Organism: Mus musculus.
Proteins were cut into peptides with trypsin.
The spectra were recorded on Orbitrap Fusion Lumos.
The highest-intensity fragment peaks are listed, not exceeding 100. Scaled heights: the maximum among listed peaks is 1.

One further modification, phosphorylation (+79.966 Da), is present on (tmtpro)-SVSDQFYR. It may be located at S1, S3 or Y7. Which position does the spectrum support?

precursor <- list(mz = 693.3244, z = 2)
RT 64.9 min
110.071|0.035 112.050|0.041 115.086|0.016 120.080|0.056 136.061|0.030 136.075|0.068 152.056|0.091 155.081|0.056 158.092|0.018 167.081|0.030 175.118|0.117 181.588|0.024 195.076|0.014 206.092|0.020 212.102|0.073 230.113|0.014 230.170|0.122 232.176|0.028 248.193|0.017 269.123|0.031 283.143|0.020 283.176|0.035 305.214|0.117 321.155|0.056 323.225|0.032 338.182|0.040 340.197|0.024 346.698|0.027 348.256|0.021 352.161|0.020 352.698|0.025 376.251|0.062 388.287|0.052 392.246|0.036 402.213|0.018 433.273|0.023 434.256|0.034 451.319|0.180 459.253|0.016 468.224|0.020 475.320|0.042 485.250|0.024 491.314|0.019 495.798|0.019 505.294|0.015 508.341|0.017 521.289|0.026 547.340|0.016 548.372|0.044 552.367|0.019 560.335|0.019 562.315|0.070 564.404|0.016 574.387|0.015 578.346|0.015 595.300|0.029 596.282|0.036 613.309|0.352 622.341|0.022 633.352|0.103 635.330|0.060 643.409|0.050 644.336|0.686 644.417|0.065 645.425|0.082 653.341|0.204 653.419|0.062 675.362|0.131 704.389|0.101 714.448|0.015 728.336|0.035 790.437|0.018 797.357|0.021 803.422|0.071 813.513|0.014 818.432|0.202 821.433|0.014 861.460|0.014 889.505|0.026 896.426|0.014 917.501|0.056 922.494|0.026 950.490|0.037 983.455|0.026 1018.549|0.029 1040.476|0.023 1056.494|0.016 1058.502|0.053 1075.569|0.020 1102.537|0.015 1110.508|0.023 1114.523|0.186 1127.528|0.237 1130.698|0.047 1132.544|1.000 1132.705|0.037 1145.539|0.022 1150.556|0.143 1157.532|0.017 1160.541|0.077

Judged by b1 at 392.246 and b2 at 491.314, the fit is to S3 and not to S1. The signal assigned to y2 at 338.182, y4 at 613.309 and y5 at 728.336 is compatible with S3 and not with Y7. The answer is S3, corresponding to (tmtpro)-SVS(ph)DQFYR.

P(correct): 99%
Ions assigned:
F immonium	120.080
Y immonium	136.075
y1-NH3	158.092
y1	175.118
intact tag	305.214
y2-NH3	321.155
y2	338.182
b1	392.246
y3-NH3	468.224
y3	485.250
b2	491.314
b3-H3PO4	560.335
y4-H2O	595.300
y4-NH3	596.282
y4	613.309
p-H3PO4^2	644.336
b4-H3PO4	675.362
y5	728.336
y6-H3PO4	797.357
b5-H3PO4	803.422
y7-H3PO4	896.426
b6-H3PO4	950.490